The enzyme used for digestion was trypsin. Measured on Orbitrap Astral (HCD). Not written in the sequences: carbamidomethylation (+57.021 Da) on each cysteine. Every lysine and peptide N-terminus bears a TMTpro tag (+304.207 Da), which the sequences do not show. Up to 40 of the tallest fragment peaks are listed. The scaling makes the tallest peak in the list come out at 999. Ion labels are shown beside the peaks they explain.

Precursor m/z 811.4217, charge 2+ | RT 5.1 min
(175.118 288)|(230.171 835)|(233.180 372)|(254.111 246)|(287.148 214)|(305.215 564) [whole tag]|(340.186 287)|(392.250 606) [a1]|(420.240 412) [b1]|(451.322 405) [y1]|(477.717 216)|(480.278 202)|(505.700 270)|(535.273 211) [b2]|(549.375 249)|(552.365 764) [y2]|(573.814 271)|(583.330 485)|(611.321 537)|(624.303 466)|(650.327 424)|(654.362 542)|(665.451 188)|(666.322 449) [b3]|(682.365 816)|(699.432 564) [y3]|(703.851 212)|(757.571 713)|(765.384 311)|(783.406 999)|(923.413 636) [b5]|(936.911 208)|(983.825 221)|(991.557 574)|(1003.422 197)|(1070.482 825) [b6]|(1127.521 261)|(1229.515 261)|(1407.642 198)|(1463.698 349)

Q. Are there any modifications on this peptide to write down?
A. Modifications to report: none.

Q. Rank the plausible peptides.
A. DDMQEFTK
Confidence in the match: almost certain, 99%

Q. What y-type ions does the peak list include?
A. y1, y2 and y3.

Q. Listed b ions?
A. b1, b2, b3, b5 and b6.

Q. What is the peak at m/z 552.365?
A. mz=552.365; ion=y2; description=the last 2 residues (TK), charge 1+

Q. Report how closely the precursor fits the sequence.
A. That is an error of -1.6 ppm, since the calculated m/z is 811.4230.